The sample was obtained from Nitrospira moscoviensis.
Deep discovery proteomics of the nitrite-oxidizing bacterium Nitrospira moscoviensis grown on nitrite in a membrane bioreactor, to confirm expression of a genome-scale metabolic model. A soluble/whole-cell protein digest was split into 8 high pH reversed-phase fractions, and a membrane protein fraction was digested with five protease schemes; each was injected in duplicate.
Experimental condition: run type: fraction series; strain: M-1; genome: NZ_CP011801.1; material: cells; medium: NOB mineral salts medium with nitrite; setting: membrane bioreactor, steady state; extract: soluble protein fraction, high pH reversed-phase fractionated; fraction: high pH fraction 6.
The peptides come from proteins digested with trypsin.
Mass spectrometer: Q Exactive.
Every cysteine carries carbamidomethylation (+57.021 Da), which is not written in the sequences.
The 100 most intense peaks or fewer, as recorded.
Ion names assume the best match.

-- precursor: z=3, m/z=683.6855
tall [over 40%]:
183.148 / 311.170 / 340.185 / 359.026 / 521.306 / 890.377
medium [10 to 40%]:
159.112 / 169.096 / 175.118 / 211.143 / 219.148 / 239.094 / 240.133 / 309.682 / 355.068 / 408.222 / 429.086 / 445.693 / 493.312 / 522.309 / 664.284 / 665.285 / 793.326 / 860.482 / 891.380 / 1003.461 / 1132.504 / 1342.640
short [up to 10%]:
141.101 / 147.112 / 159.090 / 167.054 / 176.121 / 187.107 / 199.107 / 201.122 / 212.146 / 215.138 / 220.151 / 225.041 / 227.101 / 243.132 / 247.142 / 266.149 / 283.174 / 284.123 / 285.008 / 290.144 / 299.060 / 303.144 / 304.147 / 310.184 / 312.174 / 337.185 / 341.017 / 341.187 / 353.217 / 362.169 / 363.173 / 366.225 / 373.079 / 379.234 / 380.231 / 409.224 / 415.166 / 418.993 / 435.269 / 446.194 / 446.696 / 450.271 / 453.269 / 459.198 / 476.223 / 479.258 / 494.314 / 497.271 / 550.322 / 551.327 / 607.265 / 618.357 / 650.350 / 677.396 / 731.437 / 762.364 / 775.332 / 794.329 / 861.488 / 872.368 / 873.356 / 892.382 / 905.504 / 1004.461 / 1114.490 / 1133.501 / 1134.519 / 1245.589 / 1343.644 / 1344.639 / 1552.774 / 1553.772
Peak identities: 175.118 (y1 +R), 290.144 (y2 +D), 476.223 (y3 +W), 607.265 (y4 +M), 664.284 (y5 +G), 793.326 (y6 +E), 890.377 (y7 +P), 445.693 (y7^2), 1003.461 (y8 +L), 1132.504 (y9 +E), 1245.589 (y10 +I), 1342.640 (y11 +P), 1552.774 (y13 +PI), 187.107 (b2 +SV), 497.271 (b6), 459.198 (y3-NH3), 872.368 (y7-H2O), 873.356 (y7-NH3), 1114.490 (y9-H2O), 169.096 (b2-H2O), 266.149 (b3-H2O), 337.185 (b4-H2O), 408.222 (b5-H2O), 479.258 (b6-H2O), 159.112 (a2), 240.133 (int PAA), 284.123 (int PEG), 311.170 (int PAAA), 340.185 (int PIE), 353.217 (int AAPI), 379.234 (int APIP), 415.166 (int PEGM), 453.269 (int IPIE), 521.306 (int PAAAPI), 550.322 (int PIPIE), 159.090 (imm(W)), 176.121 (y1 13C), 312.174 (int PAAA 13C), 341.187 (int PIE 13C), 409.224 (b5-H2O 13C), 446.194 (y7^2 13C), 446.696 (y7^2 13C2), 522.309 (int PAAAPI 13C), 551.327 (int PIPIE 13C), 665.285 (y5 13C), 794.329 (y6 13C), 891.380 (y7 13C), 892.382 (y7 13C2), 1004.461 (y8 13C), 1133.501 (y9 13C), 1343.644 (y11 13C), 1344.639 (y11 13C2), 1553.772 (y13 13C)
Plausible peptides:
1) SVPAAAPIPIELPEGMWDR - confident, 99%
Modifications: none
Molecular formula: C93H145N23O27S
Theoretical neutral mass: 2048.0401 Da
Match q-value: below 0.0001
Organism: Nitrospira moscoviensis
Precursor neutral mass: 2048.035 Da
Order taken from the database: S1-V2, P3-A6, P7-I8